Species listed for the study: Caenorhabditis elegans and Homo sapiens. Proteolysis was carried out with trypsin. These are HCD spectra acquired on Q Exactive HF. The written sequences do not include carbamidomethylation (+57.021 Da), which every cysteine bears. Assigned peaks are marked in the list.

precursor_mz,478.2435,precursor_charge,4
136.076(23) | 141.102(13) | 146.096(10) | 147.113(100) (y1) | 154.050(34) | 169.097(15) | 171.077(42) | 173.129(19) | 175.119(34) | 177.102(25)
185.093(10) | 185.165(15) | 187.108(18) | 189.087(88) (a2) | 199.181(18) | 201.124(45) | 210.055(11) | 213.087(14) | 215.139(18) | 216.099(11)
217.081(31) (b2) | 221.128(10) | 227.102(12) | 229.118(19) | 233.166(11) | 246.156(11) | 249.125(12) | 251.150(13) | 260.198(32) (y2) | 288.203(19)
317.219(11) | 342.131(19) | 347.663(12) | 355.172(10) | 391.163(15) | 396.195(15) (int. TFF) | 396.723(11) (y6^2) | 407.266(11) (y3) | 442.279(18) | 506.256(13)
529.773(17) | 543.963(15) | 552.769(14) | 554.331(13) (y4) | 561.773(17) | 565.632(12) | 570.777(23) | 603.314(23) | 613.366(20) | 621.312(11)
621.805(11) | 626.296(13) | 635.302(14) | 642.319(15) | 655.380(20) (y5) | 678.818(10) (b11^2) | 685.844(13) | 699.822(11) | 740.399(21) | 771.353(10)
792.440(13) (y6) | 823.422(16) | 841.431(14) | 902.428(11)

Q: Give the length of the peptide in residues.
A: Length: 15 residues.

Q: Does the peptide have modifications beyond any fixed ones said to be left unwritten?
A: Yes; oxidation on M8.

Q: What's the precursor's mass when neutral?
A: 1908.945 Da, the result of (m/z minus 1.00728) times 4.

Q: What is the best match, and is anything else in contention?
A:
* SEEQRLDM[Oxidation]LHTFFLK	0.99

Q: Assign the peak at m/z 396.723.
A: The peak at m/z 396.723 is the ion y6^2, which here means the last 6 residues (HTFFLK), charge 2+.

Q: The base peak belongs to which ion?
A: m/z 147.113 is identified as y1, representing the last residue (K), charge 1+.

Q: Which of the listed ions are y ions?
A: y1, y2, y3, y4, y5 and y6.

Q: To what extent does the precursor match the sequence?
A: Taking 478.2424 as the calculated m/z, the error equals +2.4 ppm.